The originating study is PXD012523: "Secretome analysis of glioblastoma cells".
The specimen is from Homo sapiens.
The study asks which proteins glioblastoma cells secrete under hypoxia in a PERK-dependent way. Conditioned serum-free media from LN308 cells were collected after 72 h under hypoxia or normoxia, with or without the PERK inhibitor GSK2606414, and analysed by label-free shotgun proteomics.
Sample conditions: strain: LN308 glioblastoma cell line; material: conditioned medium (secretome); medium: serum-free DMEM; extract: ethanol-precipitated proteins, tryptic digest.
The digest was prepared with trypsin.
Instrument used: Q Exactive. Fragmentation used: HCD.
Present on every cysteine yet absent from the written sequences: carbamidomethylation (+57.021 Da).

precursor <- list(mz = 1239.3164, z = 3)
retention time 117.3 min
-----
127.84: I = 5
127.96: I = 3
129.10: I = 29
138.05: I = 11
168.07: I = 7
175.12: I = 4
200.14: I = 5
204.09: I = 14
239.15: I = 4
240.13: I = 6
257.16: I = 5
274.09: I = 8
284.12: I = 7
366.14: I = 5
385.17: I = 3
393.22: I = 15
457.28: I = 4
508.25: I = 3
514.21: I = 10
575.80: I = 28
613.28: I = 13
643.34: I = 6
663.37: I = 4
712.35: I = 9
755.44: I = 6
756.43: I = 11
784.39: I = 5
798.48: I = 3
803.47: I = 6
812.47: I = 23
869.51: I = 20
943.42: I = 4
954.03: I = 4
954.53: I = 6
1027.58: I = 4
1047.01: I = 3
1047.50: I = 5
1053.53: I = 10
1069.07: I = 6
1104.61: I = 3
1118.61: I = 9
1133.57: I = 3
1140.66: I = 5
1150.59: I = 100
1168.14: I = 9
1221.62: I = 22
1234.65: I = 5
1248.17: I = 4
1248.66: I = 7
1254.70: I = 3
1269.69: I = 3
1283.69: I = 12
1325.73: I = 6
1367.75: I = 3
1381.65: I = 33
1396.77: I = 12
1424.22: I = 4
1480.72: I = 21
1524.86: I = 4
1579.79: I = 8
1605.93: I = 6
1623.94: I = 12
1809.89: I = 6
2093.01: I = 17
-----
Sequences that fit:
- KQSLGELIGTLNAAKVPADTEVVCAPPTAYIDFAR | near certain, 99%
Molecular formula: C165H267N43O52S; Calculated mass: 3714.9291 Da; Explained intensity: 80%; Backbone bonds with an ion: 23 of 34; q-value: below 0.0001; Protein: Triosephosphate isomerase (TPI1, P60174); Protein positions: 19-53; Neutral mass: 3714.927 Da
What each peak is: 175.12 (y1); 200.14 (internal AK); 239.15 (b2-H2O); 240.13 (b2-NH3); 257.16 (b2); 284.12 (internal PAD); 385.17 (internal PADT); 393.22 (y3); 457.28 (b4); 508.25 (y4); 514.21 (internal PADTE); 575.80 (y10++); 613.28 (internal PADTEV); 643.34 (b6); 663.37 (b13++); 756.43 (b7); 784.39 (y6); 803.47 (b16-H2O++); 812.47 (b16++); 869.51 (b8); 954.03 (b19++); 954.53 (b19++ isotope); 1027.58 (b10); 1047.01 (y19++); 1053.53 (y9); 1069.07 (b21++); 1118.61 (b22++); 1133.57 (y10-NH3); 1140.66 (b11); 1150.59 (y10); 1168.14 (b23++); 1221.62 (y11); 1248.17 (b24++); 1254.70 (b12); 1283.69 (b25++); 1325.73 (b13); 1381.65 (y12); 1396.77 (b14); 1424.22 (y27++); 1480.72 (y13); 1524.86 (b15); 1579.79 (y14); 1605.93 (b16-H2O); 1623.94 (b16); 1809.89 (y16); 2093.01 (y19)